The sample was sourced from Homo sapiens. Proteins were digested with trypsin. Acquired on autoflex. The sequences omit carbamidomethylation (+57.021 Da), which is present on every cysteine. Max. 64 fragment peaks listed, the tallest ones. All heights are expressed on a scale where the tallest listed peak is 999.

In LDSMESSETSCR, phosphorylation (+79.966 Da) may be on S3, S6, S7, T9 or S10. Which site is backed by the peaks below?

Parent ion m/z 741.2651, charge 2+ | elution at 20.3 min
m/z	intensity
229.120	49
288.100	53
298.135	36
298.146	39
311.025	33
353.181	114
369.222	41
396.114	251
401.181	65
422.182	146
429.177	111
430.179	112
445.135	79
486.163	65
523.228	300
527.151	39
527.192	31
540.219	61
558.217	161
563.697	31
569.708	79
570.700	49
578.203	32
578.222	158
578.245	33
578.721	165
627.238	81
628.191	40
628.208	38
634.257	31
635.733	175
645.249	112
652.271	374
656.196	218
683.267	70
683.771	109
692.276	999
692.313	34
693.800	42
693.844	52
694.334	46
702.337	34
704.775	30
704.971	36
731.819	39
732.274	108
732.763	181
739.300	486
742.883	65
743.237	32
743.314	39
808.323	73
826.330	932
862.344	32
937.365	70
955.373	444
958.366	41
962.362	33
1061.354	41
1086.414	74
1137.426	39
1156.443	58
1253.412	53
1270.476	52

The modification sits at S3, so the peptide is LDS[Phospho]MESSETSCR. For b3 at 396.114, y7 at 826.330 and y8 at 955.373, S3 gives a match and placement on S6 gives none. S3, not S7, is consistent with y6 at 739.300, y7 at 826.330 and y8 at 955.373. The assignment to S3 agrees with y6 at 739.300, y7 at 826.330 and y8 at 955.373, while the assignment to T9 does not.

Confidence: almost certain
Fragment annotation:
b2	229.120
b3-H3PO4	298.135
b3	396.114
y3	422.182
b4-H3PO4	429.177
y4	523.228
b4	527.151
b5-H3PO4	558.217
y10-H3PO4 2+	578.222
y10-H3PO4 2+ iso1	578.721
y5-H2O	634.257
y11-H3PO4 2+	635.733
b6-H3PO4	645.249
y5	652.271
b5	656.196
precursor-H3PO4 2+	692.276
y6	739.300
b6	743.237
y7-H2O	808.323
y7	826.330
y8-H2O	937.365
y8	955.373
b9-H3PO4	962.362
y9	1086.414
y10	1253.412
y11-H3PO4	1270.476